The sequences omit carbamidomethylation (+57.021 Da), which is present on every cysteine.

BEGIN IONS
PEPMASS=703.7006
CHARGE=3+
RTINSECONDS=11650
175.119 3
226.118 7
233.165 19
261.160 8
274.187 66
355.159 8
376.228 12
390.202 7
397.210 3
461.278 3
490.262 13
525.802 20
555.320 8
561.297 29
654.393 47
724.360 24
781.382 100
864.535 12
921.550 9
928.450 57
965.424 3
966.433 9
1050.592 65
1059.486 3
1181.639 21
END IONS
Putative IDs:
1) VVRAEVPLGEMFGYATDVR (confidence 0.99)
PTMs: none
Formula: C94H149N25O28S
Bonds covered: 13 of 18
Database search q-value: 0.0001
Protein match: Elongation factor G 1 (fusA, Q88QN8)
Position in protein: 665-683
Organism: Pseudomonas putida
Neutral mass: 2108.080 Da
Matched peaks:
175.119,y1
274.187,y2
490.262,y4
561.297,y5
724.360,y6
781.382,y7
928.450,y8
1059.486,y9
555.320,b5
654.393,b6
376.228,b7^2
864.535,b8
921.550,b9
461.278,b9^2
1050.592,b10
525.802,b10^2
1181.639,b11
397.210,internal AEVP

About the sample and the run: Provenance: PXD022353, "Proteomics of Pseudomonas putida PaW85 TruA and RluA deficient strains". The sample originates from Pseudomonas putida KT2440. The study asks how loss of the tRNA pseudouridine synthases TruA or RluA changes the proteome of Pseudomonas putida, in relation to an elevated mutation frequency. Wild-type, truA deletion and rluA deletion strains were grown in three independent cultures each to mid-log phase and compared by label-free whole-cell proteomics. Enzyme used for proteolysis: trypsin. Mass spectrometer used: LTQ Orbitrap XL.